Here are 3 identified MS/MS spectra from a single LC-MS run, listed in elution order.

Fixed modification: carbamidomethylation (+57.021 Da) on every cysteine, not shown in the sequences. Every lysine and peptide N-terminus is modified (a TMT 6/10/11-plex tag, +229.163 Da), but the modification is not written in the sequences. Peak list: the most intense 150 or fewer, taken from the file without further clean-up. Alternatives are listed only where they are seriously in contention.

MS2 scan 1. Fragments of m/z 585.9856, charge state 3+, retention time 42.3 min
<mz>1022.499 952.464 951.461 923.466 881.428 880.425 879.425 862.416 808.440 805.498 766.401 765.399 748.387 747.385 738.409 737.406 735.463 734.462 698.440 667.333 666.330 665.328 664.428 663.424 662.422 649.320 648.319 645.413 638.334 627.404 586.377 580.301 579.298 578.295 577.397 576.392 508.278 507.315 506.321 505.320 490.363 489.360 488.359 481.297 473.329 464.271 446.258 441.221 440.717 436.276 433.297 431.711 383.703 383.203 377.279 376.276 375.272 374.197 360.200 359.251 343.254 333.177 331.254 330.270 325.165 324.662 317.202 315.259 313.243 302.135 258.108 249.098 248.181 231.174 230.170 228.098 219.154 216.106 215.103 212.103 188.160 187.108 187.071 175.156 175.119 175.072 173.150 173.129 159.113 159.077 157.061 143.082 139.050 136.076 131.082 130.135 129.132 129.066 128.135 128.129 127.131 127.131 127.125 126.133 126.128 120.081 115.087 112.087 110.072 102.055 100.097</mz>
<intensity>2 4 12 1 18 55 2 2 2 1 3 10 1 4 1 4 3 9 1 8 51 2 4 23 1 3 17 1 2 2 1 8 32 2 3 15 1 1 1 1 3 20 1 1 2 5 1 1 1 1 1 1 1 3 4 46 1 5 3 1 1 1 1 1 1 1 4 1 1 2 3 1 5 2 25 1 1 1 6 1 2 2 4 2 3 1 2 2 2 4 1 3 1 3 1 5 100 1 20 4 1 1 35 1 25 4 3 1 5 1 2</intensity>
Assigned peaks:
reporter ion	129.132
b6	880.425
b4	666.330
y1	376.276
reporter ion	127.125
b3	579.298
reporter ion	126.128
intact tag	230.170
y4	663.424
y2	489.360
reporter ion	128.135
b6 isotope	881.428
b4-H2O	648.319
y3	576.392
b7	951.461
b5	765.399
y5	734.462
b4 isotope	667.333
b3 isotope	580.301
internal VD	215.103
b2	464.271
reporter ion	130.135
y1 isotope	377.279
internal AS	159.077
reporter ion	128.129
a5	737.406
b5-H2O	747.385
b7 isotope	952.464
imm. F	120.081
y4 isotope	664.428
b1	317.202
internal DA	187.071
b4-H2O isotope	649.320
y5 isotope	735.463
y2 isotope	490.363
internal AA-CO	115.087
b5 isotope	766.401
internal AA	143.082
y3 isotope	577.397
internal DAA	258.108
b8	1022.499
intact tag isotope	231.174
internal DSV	302.135
internal SV-CO	159.113
b6-H2O	862.416
y11-NH3++	638.334
internal SV	187.108
reporter ion	127.131
b5-H2O isotope	748.387
y4-H2O	645.413
reporter ion	127.131
y6	805.498
internal SS	175.072
reporter ion	126.133
a7	923.466
a5 isotope	738.409
a2	436.276
internal AS-CO	131.082
internal SS-H2O	157.061
y1-NH3	359.251
b2-H2O	446.258
internal VD isotope	216.106
Suggested sequence: SFDSVDAAASSLK
How sure: very strong, 99%
Mods: only the fixed ones; Bonds covered: 12 of 12

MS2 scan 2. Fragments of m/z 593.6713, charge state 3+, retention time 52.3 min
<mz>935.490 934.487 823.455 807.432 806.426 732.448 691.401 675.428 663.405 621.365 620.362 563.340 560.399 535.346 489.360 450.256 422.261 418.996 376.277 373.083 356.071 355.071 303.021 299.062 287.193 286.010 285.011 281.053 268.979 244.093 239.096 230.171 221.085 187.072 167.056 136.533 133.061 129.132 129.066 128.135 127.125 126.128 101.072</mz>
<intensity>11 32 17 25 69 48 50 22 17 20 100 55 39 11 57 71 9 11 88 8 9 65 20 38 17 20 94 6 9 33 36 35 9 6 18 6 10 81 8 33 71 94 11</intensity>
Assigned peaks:
b4	620.362
reporter ion	126.128
y1	376.277
reporter ion	129.132
b2	450.256
reporter ion	127.125
b6	806.426
y2	489.360
b3	563.340
b5	691.401
y5	732.448
y3	560.399
intact tag	230.171
reporter ion	128.135
internal DQ	244.093
b7	934.487
b6 isotope	807.432
y4	675.428
b4 isotope	621.365
a5	663.405
b1	287.193
imm. Q	101.072
b7 isotope	935.490
a3	535.346
a2	422.261
internal GA	129.066
internal AD	187.072
Suggested sequence: GYIGADQLGDALK
How sure: very strong, 99%
Mods: only the fixed ones; Bonds covered: 12 of 12

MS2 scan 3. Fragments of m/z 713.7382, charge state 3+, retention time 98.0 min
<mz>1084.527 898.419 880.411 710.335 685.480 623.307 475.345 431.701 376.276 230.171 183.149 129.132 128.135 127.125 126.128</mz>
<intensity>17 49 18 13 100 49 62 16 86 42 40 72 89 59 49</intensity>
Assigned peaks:
y4	685.480
reporter ion	128.135
y1	376.276
reporter ion	129.132
y2	475.345
reporter ion	127.125
reporter ion	126.128
b3	623.307
b6	898.419
intact tag	230.171
b6-H2O	880.411
b8	1084.527
b4	710.335
Suggested sequence: FMDSTSVSGISLPLVK
How sure: strong, 90%
Mods: only the fixed ones; Bonds covered: 7 of 15

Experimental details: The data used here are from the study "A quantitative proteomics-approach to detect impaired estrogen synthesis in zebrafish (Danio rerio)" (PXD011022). Sample source (organism): Danio rerio. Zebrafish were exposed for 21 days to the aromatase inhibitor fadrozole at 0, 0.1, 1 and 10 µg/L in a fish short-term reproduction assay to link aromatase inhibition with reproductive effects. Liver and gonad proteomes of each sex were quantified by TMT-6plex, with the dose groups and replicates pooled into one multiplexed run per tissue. The proteins underwent trypsin digestion. Recorded on Q Exactive.